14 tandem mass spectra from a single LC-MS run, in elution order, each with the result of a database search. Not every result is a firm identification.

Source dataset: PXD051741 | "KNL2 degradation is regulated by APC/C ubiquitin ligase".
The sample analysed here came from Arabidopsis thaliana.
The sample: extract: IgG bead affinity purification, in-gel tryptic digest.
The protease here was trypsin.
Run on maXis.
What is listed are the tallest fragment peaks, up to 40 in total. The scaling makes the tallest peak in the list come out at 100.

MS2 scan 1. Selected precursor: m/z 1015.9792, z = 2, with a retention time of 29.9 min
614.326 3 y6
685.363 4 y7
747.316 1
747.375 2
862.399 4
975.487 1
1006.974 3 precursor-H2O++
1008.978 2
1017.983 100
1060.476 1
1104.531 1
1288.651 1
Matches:
- QWSGDSGTTNAAAVAPSSPAR (60%)
Precursor neutral mass: 2029.944 Da

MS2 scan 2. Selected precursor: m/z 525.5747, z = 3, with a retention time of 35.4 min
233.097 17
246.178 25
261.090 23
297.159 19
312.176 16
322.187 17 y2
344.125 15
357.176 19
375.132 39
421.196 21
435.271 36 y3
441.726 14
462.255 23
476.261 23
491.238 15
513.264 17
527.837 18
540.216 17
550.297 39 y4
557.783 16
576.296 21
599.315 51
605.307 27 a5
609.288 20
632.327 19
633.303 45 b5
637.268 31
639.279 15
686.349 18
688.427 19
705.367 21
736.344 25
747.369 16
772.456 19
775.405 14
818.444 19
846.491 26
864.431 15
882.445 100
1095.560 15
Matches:
- ARFEEM[Oxidation]NMDLFR (50%)
- ARFEEMNM[Oxidation]DLFR (35%)
The site of the modification is ambiguous.
Precursor neutral mass: 1573.702 Da

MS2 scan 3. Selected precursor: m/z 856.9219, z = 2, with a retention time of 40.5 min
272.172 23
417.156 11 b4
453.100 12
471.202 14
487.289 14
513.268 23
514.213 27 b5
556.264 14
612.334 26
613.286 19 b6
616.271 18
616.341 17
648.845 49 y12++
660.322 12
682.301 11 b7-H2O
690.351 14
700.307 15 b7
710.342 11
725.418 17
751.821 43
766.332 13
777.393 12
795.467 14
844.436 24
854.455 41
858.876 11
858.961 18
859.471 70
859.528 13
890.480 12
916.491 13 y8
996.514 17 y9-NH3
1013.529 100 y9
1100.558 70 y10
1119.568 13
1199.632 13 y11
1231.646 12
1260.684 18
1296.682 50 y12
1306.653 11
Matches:
- VDDSPVSPTSGFTYIK (90%)
Chemical formula: C77H117N17O27 | Mass error: -0.7 ppm | Explained intensity: 42% | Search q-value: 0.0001 | Precursor neutral mass: 1711.829 Da

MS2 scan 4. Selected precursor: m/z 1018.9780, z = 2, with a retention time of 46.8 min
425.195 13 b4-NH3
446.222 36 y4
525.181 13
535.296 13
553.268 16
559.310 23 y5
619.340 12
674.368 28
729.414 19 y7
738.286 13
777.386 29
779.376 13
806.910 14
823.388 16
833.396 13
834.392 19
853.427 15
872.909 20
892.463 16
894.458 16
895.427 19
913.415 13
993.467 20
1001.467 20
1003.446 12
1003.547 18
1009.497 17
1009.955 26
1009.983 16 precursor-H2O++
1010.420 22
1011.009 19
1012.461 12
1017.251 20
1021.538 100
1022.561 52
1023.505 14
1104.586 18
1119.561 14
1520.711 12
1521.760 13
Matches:
- QEAIDSEVEC[Carbamidomethyl]FGILPDSK (60%)
Precursor neutral mass: 2035.941 Da

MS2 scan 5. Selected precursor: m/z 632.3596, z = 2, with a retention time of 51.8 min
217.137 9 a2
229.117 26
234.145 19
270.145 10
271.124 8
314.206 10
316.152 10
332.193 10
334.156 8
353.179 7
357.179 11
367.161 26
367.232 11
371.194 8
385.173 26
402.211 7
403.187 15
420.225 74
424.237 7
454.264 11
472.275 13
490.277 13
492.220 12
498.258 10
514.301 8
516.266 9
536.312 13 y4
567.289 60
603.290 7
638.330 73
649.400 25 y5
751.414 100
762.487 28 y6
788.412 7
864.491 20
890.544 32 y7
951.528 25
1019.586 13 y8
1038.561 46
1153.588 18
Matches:
- MLEQLLIFTR (90%)
Chemical formula: C58H98N14O15S | Mass error: -0.8 ppm | Explained intensity: 14% | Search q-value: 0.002 | Precursor neutral mass: 1262.705 Da

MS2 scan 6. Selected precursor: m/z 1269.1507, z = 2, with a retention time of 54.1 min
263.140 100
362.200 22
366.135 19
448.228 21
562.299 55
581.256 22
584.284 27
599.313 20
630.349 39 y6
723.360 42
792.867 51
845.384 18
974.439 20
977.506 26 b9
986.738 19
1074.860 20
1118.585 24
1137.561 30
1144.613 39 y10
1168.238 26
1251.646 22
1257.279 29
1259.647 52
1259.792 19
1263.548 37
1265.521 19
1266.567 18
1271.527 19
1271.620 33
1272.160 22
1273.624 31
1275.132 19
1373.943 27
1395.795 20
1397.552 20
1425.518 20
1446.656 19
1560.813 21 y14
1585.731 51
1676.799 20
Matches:
- LLAETYGQTTTDVLC[Carbamidomethyl]QIGLDGLR (60%)
Precursor neutral mass: 2536.287 Da

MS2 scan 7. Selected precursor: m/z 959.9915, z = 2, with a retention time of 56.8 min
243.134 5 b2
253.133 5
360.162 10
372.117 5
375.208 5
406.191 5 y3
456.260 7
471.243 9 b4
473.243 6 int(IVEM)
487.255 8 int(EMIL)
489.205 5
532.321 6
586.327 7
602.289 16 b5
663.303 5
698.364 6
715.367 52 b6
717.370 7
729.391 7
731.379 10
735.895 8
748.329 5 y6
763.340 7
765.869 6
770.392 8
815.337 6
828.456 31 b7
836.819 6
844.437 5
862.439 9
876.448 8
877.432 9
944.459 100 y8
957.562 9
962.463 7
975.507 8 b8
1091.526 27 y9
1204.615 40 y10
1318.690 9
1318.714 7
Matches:
- EIVEMILFPVVNEAC[Carbamidomethyl]R (98%)
Chemical formula: C85H139N21O25S2 | Mass error: -0.4 ppm | Explained intensity: 62% | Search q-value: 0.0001 | Precursor neutral mass: 1917.968 Da

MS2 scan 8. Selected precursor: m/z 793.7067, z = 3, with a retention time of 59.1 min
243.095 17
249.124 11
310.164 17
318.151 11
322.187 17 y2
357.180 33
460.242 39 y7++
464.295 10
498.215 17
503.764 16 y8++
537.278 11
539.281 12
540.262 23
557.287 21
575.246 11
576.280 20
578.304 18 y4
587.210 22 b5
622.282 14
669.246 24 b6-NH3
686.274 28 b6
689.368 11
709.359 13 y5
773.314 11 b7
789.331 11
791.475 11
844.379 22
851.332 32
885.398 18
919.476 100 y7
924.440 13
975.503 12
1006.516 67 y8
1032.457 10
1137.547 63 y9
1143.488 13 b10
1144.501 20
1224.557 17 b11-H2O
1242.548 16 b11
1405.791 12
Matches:
- DDNNQVSLEQVMSPIMQQFR (99%)
Chemical formula: C99H159N29O35S2 | Mass error: -0.5 ppm | Explained intensity: 53% | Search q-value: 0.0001 | Precursor neutral mass: 2378.098 Da

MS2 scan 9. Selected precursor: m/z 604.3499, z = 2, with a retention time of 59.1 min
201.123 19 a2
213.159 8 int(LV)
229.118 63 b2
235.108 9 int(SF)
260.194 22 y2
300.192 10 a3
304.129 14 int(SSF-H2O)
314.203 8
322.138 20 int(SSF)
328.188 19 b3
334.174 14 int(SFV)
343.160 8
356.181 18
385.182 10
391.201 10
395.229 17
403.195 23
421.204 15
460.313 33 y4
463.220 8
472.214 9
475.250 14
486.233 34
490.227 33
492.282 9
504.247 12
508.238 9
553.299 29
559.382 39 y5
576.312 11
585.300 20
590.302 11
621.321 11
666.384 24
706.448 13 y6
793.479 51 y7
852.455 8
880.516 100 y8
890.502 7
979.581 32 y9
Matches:
- DLVSSFVSILK (99%)
Chemical formula: C56H94N12O17 | Mass error: -0.6 ppm | Explained intensity: 57% | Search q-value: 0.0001 | Precursor neutral mass: 1206.685 Da

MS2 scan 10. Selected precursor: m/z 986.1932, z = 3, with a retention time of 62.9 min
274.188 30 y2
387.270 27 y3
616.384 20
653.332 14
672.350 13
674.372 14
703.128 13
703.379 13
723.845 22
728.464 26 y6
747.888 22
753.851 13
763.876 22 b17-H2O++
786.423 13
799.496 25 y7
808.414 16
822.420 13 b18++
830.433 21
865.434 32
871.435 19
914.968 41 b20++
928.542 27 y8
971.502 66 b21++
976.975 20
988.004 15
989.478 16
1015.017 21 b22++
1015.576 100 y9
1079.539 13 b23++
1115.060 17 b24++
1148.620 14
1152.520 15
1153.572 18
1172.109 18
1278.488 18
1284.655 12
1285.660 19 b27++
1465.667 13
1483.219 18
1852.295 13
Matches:
- SSGYSVSGGLHGVGLSVVNALSEALEVIVR (90%)
Chemical formula: C129H214N36O43 | Mass error: -3.0 ppm | Explained intensity: 51% | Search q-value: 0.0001 | Precursor neutral mass: 2955.558 Da

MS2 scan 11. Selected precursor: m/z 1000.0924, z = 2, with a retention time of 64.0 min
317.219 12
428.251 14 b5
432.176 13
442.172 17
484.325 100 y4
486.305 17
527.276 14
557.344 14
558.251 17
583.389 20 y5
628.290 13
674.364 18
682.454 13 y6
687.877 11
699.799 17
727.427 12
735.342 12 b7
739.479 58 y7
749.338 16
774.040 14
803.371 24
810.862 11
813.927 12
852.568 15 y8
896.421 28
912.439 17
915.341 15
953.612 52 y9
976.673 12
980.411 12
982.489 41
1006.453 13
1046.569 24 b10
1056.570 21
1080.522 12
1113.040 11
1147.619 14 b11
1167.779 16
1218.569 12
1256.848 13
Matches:
- VASGLFC[Carbamidomethyl]VLVTLGVVPVIR (90%)
Chemical formula: C93H159N23O23S | Mass error: +0.1 ppm | Explained intensity: 41% | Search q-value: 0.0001 | Precursor neutral mass: 1998.170 Da

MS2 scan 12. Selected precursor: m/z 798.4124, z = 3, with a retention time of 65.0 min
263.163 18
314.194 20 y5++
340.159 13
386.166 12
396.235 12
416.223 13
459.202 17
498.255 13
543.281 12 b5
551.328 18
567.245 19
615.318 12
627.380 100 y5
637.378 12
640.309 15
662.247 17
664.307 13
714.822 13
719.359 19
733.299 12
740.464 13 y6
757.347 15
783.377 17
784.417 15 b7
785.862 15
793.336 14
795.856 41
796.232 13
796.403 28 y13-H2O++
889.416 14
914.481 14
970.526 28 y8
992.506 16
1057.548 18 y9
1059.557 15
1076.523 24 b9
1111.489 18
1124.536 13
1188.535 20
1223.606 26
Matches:
- DTVNIIQEYFLSDDIPELIR (90%)
Chemical formula: C108H169N25O36 | Mass error: -0.3 ppm | Explained intensity: 34% | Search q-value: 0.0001 | Precursor neutral mass: 2392.215 Da

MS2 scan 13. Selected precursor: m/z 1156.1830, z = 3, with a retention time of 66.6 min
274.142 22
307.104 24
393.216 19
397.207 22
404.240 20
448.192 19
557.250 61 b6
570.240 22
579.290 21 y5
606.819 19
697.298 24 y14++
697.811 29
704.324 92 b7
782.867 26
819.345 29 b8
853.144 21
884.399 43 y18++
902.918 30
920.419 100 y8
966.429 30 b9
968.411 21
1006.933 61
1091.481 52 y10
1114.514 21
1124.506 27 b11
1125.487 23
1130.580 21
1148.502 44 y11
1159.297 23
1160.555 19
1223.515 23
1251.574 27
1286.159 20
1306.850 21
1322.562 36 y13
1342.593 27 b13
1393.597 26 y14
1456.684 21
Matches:
- SDPSAVFDFSAFAIDEGFGLASSGGNPDEDAAFR (90%)
Chemical formula: C153H216N38O55 | Mass error: -0.0 ppm | Explained intensity: 52% | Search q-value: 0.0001 | Precursor neutral mass: 3465.527 Da

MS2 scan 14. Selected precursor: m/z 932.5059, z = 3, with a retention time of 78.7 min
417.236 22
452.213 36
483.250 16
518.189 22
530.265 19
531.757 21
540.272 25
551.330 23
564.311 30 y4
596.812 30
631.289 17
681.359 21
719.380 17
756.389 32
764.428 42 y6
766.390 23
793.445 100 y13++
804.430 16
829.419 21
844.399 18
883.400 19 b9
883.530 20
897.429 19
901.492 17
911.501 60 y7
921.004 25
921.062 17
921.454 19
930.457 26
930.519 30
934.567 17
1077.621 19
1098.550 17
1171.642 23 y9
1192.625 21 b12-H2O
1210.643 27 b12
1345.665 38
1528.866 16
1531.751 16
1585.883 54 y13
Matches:
- QPDGVTDLGLTLPGFLFLFSLFIER (90%)
Chemical formula: C134H203N29O36 | Mass error: +0.5 ppm | Explained intensity: 36% | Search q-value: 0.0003 | Precursor neutral mass: 2794.496 Da